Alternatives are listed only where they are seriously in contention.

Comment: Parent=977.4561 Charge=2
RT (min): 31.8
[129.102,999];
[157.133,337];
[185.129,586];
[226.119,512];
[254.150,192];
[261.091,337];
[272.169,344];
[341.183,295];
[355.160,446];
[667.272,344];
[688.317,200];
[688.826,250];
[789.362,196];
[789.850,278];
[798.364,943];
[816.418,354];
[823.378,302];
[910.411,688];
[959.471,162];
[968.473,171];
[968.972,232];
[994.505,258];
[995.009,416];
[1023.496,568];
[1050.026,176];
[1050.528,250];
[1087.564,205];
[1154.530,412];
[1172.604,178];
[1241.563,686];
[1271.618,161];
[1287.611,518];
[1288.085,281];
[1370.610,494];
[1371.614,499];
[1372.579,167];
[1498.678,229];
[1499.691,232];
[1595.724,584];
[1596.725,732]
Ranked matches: {"IASSPQESMLSRPDFSMA": "firm"}
Modified residues: none | Bonds covered: 10 of 17 | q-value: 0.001 | Species: Akkermansia muciniphila | Measured neutral mass: 1952.898 Da | Specificity: one end was not made by the enzyme
Assigned peaks: 157.133 is a2 | 185.129 is b2 | 226.119 is int. PQ | 254.150 is b3-H2O | 341.183 is b4-H2O | 355.160 is int. PQE | 667.272 is y6 | 789.362 is y14-H2O++ | 789.850 is y14-NH3++ | 798.364 is y14++ | 823.378 is y7 | 910.411 is y8 | 1023.496 is y9 | 1154.530 is y10 | 1241.563 is y11 | 1370.610 is y12 | 1371.614 is y12 M+1 | 1498.678 is y13 | 1499.691 is y13 M+1 | 1595.724 is y14 | 1596.725 is y14 M+1

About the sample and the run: The biological material was derived from Akkermansia muciniphila ATCC BAA-835. Experimental condition: strain: MucT (ATCC BAA-835); material: cells; medium: basal medium; treatment: vehicle control; time: 21 h. The proteins were cleaved with trypsin. Instrument: Orbitrap Exploris 480, HCD.